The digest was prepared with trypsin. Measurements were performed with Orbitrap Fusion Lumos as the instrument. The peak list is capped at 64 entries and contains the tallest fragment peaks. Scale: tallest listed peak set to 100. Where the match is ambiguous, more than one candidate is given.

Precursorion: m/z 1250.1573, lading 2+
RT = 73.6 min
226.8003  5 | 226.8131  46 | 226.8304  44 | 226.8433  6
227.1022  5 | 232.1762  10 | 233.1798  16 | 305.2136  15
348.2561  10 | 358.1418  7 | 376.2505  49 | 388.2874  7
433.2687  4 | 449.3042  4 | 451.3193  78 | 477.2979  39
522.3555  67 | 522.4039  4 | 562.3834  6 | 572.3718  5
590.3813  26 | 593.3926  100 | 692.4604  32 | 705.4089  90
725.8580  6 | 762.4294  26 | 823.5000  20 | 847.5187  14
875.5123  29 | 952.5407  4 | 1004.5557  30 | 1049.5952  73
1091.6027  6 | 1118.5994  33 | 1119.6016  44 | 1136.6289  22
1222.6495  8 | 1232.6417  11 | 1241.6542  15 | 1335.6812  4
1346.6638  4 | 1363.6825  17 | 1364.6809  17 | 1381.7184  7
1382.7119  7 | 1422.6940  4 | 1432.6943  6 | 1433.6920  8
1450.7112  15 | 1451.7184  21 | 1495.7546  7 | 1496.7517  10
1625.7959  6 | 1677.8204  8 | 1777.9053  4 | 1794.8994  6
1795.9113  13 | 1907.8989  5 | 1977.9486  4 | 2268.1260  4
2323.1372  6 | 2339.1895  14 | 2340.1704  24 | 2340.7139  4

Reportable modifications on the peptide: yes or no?
Yep: a TMTpro tag on the N-terminus and a TMTpro tag on K18.

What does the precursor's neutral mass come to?
2498.300 Da [(m/z − 1.00728) × 2].

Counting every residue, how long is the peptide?
18 residues long.

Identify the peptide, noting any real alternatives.
[TMTpro]-ATIDGLENMNSPEMVAAK[TMTpro]
ID confidence: very high

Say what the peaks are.
internal PE	227.1022
intact tag	305.2136
a1+	348.2561
internal PEM	358.1418
b1+	376.2505
a2+	449.3042
y1+	451.3193
b2+	477.2979
y2+	522.3555
a3+	562.3834
b3-H2O+	572.3718
b3+	590.3813
y3+	593.3926
y4+	692.4604
b4+	705.4089
b5+	762.4294
y5+	823.5000
a6+	847.5187
b6+	875.5123
y6+	952.5407
b7+	1004.5557
y7+	1049.5952
b8+	1118.5994
y8-NH3+	1119.6016
y8+	1136.6289
a10+	1335.6812
b10-NH3+	1346.6638
b10+	1363.6825
y10-NH3+	1364.6809
y10+	1381.7184
y10+ isotope	1382.7119
b11-H2O+	1432.6943
b11-NH3+	1433.6920
b11+	1450.7112
b11+ isotope	1451.7184
y11+	1495.7546
y11+ isotope	1496.7517
y14+	1794.8994
y14+ isotope	1795.9113
b16+	1977.9486

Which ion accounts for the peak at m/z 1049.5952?
The identity of the m/z 1049.5952 peak is y7+: the last 7 residues (PEMVAAK), charge 1+.

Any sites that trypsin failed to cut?
None were missed.

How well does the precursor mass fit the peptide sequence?
Using the theoretical m/z of 1250.1576, one obtains an error of -0.2 ppm.